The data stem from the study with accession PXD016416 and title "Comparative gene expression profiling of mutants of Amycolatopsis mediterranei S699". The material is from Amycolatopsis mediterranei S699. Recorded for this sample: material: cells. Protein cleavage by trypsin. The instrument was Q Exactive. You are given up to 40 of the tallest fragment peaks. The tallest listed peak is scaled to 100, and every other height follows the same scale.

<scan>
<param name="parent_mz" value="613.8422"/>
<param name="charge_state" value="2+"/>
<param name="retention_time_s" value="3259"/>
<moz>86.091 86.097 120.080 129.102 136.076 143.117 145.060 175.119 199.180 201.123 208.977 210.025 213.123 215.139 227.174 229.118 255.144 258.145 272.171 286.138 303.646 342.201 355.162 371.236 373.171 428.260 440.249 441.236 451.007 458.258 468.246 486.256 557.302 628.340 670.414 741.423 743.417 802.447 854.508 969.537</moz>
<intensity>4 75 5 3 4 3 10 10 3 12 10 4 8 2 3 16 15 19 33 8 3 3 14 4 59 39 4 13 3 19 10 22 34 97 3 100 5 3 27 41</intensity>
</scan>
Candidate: SGLDILAEGVPR
Chance of being right: 99%
Chemical formula: C53H91N15O18; Backbone bonds with an ion: 10 of 11; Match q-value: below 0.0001; Protein's organism: Amycolatopsis mediterranei; Observed mass: 1225.670 Da; Residues whose order the peaks leave open: S1-G2
Annotation: 741.423 y7+, 628.340 y6+, 86.097 imm L/I, 373.171 b4+, 969.537 y9+, 428.260 y4+, 557.302 y5+, 272.171 y2+, 854.508 y8+, 486.256 b5+, 258.145 b3+, 458.258 a5+, 229.118 int(LD), 255.144 y2-NH3+, 355.162 b4-H2O+, 201.123 int(LD-CO), 175.119 y1+, 145.060 b2+, 468.246 b5-H2O+, 286.138 int(GLD), 371.236 y3+, 199.180 int(IL-CO), 342.201 int(LDI), 227.174 int(IL)